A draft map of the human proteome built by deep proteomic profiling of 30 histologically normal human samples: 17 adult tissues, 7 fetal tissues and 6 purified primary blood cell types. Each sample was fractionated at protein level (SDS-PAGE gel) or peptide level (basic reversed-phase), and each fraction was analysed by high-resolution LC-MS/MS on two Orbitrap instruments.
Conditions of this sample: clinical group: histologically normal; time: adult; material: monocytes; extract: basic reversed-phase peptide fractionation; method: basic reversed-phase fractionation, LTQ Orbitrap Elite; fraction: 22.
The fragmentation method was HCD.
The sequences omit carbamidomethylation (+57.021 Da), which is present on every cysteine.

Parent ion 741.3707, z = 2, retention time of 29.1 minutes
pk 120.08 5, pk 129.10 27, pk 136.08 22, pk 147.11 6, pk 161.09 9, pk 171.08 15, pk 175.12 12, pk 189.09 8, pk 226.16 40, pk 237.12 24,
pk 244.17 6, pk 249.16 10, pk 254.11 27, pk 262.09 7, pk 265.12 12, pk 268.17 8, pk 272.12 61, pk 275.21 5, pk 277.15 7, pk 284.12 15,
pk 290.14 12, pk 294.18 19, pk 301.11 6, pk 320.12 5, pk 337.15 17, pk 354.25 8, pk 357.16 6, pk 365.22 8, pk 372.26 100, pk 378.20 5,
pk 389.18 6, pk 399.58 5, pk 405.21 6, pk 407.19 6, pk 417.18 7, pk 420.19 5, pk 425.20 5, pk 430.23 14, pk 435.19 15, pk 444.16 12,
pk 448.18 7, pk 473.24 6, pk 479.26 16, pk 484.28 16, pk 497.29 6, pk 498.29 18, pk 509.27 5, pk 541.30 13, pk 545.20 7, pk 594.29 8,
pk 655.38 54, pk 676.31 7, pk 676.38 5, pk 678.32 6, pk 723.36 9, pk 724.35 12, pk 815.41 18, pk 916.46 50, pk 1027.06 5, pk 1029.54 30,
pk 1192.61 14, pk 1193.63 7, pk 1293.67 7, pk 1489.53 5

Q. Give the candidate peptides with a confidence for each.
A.
1) STTYITCPADPKK, probability 0.99

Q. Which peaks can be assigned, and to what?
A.
mz,ion
147.11,y1 +K
275.21,y2 +K
372.26,y3 +P
655.38,y6 +PAD
815.41,y7 +C
916.46,y8 +T
1029.54,y9 +I
1192.61,y10 +Y
189.09,b2 +ST
290.14,b3 +T
129.10,y1-H2O
354.25,y3-H2O
541.30,y5-NH3
171.08,b2-H2O
272.12,b3-H2O
435.19,b4-H2O
161.09,a2
226.16,internal PK
237.12,internal TY-CO
249.16,internal YI-CO
262.09,internal TC
265.12,internal TY
277.15,internal YI
284.12,internal PAD
378.20,internal TYI
444.16,internal CPAD
509.27,internal PADPK
136.08,imm. Y

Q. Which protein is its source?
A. Cilia- and flagella-associated protein 20 (CFAP20, Q9Y6A4), residues 55 to 67.

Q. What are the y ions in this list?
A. y1, y2, y3, y6, y7, y8, y9 and y10.